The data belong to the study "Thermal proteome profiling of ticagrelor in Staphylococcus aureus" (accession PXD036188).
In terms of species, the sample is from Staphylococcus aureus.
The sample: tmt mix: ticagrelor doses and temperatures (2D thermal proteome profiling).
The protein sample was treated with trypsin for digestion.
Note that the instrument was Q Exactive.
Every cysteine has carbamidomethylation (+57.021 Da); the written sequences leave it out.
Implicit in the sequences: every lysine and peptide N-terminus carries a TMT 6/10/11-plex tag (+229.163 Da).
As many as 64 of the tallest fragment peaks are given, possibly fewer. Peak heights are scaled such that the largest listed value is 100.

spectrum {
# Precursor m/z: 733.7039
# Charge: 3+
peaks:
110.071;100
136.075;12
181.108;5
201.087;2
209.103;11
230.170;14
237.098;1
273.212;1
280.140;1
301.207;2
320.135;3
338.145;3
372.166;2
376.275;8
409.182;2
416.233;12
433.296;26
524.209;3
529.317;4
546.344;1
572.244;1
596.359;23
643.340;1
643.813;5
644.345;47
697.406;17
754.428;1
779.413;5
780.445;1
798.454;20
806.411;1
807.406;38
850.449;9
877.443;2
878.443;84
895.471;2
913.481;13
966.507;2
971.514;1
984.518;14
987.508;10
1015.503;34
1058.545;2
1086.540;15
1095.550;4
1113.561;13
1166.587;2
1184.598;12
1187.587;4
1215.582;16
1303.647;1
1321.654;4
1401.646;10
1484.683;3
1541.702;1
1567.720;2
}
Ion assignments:
- 376.275: y1
- 433.296: y2
- 596.359: y3
- 697.406: y4
- 798.454: y5
- 913.481: y6
- 984.518: y7
- 1113.561: y8
- 1184.598: y9
- 1321.654: y10
- 301.207: b1
- 416.233: b2
- 529.317: b3
- 644.345: b4
- 807.406: b5
- 878.443: b6
- 1015.503: b7
- 1086.540: b8
- 1215.582: b9
- 643.813: b10^2
- 1401.646: b11
- 780.445: y5-H2O
- 895.471: y6-H2O
- 966.507: y7-H2O
- 1095.550: y8-H2O
- 1166.587: y9-H2O
- 1303.647: y10-H2O
- 1484.683: b12-H2O
- 273.212: a1
- 779.413: a5
- 850.449: a6
- 987.508: a7
- 1058.545: a8
- 1187.587: a9
- 181.108: int(AH-CO)
- 201.087: int(AE)
- 209.103: int(AH)
- 280.140: int(AHA)
- 320.135: int(HAE-H2O)
- 338.145: int(HAE)
- 372.166: int(YAH)
- 409.182: int(AHAE)
- 110.071: H immonium
- 136.075: Y immonium
- 230.170: cleaved tag
Putative peptide: ADIDYAHAEADTTYGK
Certainty: 99%
Alternatives: none
PTMs: only the fixed ones | Formula: C91[13C]8H149N21[15N]2O33 | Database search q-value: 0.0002 | Source protein: Small ribosomal subunit protein uS3 (rpsC, P66552) | Location: 179-194 | Measured neutral mass: 2198.090 Da